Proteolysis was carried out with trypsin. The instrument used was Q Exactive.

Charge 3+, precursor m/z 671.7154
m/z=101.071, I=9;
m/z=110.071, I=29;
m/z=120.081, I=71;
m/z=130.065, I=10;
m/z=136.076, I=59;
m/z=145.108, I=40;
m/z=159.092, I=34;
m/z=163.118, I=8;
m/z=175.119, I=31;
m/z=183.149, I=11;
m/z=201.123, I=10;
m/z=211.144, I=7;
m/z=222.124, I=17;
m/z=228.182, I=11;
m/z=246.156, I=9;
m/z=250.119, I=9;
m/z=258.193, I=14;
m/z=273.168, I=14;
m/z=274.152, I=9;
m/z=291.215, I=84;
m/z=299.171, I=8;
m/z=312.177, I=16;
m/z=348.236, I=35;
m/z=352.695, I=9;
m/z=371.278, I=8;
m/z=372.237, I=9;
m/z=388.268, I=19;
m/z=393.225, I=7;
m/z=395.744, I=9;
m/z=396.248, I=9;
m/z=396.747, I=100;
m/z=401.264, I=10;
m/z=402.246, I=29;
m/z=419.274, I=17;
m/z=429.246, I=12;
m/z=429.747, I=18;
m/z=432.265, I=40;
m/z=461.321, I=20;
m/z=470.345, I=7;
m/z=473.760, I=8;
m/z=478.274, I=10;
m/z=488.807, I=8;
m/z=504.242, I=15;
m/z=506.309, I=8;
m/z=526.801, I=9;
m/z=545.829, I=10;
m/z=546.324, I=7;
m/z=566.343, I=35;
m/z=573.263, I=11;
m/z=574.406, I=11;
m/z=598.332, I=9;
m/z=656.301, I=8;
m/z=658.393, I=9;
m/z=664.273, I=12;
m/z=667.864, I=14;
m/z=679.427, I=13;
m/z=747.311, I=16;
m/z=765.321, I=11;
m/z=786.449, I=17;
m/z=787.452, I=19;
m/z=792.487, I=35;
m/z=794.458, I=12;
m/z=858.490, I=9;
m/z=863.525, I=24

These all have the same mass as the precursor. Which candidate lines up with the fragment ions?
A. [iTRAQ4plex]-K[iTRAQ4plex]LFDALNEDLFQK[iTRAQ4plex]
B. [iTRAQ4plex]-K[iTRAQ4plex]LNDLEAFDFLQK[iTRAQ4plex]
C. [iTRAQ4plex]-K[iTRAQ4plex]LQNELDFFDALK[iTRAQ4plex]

A, i.e. [iTRAQ4plex]-K[iTRAQ4plex]LFDALNEDLFQK[iTRAQ4plex]. Match counts for b and y ions: 12 for A, 5 for B and 1 for C.

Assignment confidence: almost certain
Fragment matches: 101.071 -> imm. Q, 120.081 -> imm. F, 145.108 -> intact tag, 291.215 -> y1, 299.171 -> int ALN, 396.747 -> b4^2, 401.264 -> y2-H2O, 402.246 -> y2-NH3, 419.274 -> y2, 432.265 -> b5^2, 488.807 -> b6^2, 504.242 -> int DLFQ, 545.829 -> b7^2, 566.343 -> y3, 667.864 -> b9^2, 679.427 -> y4, 792.487 -> b4, 794.458 -> y5, 863.525 -> b5